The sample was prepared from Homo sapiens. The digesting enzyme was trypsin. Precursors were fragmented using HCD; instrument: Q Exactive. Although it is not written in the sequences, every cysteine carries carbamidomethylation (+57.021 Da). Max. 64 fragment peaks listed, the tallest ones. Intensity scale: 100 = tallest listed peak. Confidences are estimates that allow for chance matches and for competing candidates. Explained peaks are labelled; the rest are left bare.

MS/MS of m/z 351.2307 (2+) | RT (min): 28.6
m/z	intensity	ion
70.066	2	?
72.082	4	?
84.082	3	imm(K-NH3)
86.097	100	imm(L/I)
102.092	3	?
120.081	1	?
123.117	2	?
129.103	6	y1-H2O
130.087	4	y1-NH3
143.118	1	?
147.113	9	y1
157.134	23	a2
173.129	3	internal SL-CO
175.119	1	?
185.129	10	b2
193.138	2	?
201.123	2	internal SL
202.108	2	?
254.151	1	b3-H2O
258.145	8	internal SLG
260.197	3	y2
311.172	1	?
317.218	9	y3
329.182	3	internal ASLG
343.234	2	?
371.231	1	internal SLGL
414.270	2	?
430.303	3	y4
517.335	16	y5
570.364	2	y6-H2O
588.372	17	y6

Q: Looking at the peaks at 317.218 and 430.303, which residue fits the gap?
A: Between the peaks lies a gap of 113.085, matching leucine or isoleucine (L/I), for which the residue mass is 113.084.

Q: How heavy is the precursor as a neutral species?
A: 700.447 Da = 2 × (m/z − 1.00728).

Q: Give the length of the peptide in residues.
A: It has 7 residues.

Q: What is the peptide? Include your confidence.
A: {"LASLGLK": 0.99}

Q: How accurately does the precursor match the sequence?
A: Computed m/z 351.2314, giving -2.1 ppm error.

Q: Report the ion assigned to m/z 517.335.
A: At m/z 517.335 the ion is y5, which denotes the last 5 residues (SLGLK), charge 1+.